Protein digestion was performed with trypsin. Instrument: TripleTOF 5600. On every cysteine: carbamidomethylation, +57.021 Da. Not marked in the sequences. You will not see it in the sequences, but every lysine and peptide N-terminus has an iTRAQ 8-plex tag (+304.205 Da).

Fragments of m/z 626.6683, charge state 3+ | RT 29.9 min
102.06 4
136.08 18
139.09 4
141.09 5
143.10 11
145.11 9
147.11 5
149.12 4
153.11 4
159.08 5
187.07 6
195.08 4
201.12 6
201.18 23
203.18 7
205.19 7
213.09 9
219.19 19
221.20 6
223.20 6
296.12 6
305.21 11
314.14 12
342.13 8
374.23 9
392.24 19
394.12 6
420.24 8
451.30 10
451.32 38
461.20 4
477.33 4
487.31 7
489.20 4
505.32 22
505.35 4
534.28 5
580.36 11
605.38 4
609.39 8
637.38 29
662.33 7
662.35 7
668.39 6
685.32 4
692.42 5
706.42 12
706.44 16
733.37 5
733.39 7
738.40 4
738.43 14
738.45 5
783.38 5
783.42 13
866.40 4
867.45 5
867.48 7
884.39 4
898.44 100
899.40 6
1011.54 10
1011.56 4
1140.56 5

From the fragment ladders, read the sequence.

The precursor, m/z 626.6683 with charge state 3+, has neutral mass 1876.983 Da.

y ions, from the C-terminus, starting at water plus a proton (19.018):
y1 451.32: +432.30 = K(+304.21)
y2 580.36: +129.04 = E
y3 637.38: +57.02 = G
y4 738.43: +101.05 = T
y5 867.48: +129.05 = E
Last y ion to MH+: 1010.51 = unidentified residues

b ladder (N-terminus first), start = proton (1.007):
b1 392.24: +391.23 = S with the terminal +304.21
b2 505.32: +113.08 = L/I
b3 668.39: +163.07 = Y
b4 783.42: +115.03 = D
b5 898.44: +115.02 = D
b6 1011.54: +113.10 = L/I
b7 1140.56: +129.02 = E

Assigned peptide SLYDDIETGEK, theoretical mass 1876.988 Da. The ladders do not distinguish L from I.

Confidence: 99%
Matched peaks: 451.32 y1 +K, 580.36 y2 +E, 637.38 y3 +G, 738.43 y4 +T, 867.48 y5 +E, 392.24 b1 +S, 505.32 b2 +L, 668.39 b3 +Y, 783.42 b4 +D, 898.44 b5 +D, 1011.54 b6 +I, 1140.56 b7 +E, 487.31 b2-H2O, 477.33 a2, 159.08 int(TG), 394.12 int(YDD), 102.06 immonium E, 136.08 immonium Y, 305.21 whole tag